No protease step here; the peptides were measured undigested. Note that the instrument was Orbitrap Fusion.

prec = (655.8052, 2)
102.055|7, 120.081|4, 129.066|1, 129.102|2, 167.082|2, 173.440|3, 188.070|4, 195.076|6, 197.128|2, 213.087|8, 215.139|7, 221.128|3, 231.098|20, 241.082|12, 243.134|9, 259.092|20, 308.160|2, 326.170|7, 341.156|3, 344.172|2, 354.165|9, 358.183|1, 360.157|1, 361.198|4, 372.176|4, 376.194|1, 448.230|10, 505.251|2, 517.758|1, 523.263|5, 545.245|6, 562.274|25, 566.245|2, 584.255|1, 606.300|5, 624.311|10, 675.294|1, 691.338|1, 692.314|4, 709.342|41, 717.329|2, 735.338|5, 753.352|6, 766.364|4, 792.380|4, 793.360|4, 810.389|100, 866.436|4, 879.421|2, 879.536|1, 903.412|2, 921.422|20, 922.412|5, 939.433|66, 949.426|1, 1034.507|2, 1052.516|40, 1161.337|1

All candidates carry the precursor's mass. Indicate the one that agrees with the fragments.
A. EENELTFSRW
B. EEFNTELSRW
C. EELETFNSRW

C (EELETFNSRW). Per candidate, the matched b and y ions number 4 for A, 4 for B and 9 for C.

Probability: 99%
Fragment assignments: 102.055 [a1] | 120.081 [imm. F] | 215.139 [int(EL-CO)] | 231.098 [a2] | 241.082 [b2-H2O] | 243.134 [int(EL)] | 259.092 [b2] | 344.172 [y2-NH3] | 354.165 [b3-H2O] | 358.183 [int(NSR)] | 361.198 [y2] | 372.176 [b3] | 448.230 [y3] | 505.251 [int(FNSR)] | 517.758 [y8-H2O^2] | 545.245 [y4-NH3] | 562.274 [y4] | 584.255 [b5-H2O] | 691.338 [y5-H2O] | 692.314 [y5-NH3] | 709.342 [y5] | 792.380 [y6-H2O] | 793.360 [y6-NH3] | 810.389 [y6] | 921.422 [y7-H2O] | 922.412 [y7-NH3] | 939.433 [y7] | 1034.507 [y8-H2O] | 1052.516 [y8]